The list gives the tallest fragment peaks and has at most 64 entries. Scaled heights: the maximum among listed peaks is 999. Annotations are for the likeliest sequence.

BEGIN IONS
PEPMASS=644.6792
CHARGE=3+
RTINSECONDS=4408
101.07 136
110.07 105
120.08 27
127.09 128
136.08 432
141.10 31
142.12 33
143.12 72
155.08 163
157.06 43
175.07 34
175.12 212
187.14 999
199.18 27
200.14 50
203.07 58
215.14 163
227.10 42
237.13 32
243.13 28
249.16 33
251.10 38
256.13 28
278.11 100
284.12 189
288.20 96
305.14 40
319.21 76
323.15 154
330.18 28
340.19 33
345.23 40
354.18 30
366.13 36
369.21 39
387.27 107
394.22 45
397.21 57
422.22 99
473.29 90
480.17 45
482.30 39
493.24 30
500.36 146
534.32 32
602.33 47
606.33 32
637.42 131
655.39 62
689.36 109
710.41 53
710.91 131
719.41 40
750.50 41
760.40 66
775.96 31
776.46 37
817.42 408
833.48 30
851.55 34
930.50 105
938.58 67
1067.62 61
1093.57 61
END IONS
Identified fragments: 175.12 [y1+ +R] | 345.23 [y3+ +AV] | 473.29 [y4+ +Q] | 602.33 [y5+ +E] | 689.36 [y6+ +S] | 760.40 [y7+ +A] | 817.42 [y8+ +G] | 930.50 [y9+ +I] | 1093.57 [y10+ +Y] | 155.08 [b2+ +GP] | 284.12 [b3+ +E] | 397.21 [b4+ +L] | 127.09 [a2+] | 256.13 [a3+] | 369.21 [a4+] | 340.19 [internal PEL] | 493.24 [internal SK[GG]Y] | 606.33 [internal LSK[GG]Y] | 101.07 [imm Q] | 136.08 [imm Y]
Sequence: GPELLSK[GG]YIGASEQAVR (confidence 99%)
Modifications: a diglycine remnant of ubiquitin on K7
Chemical formula: C84H138N24O28
Precursor error: +2.3 ppm
Intensity explained: 40%
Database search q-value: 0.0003
Protein: Peroxisomal ATPase PEX1 (PEX1, O43933)
Stretches of unproven order: G1-P2, L5-K7, A15-V16

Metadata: The sample under study is from Homo sapiens. Recorded for this sample: strain: U2OS; material: cells; treatment: MG132 (proteasome inhibitor); dose: 10 µM; time: 4 h; medium: DMEM with 10% fetal bovine serum; extract: diGly (K-ε-GG) antibody enrichment; fraction: pool P2. Proteolysis: trypsin. Run on Q Exactive, fragmented with HCD.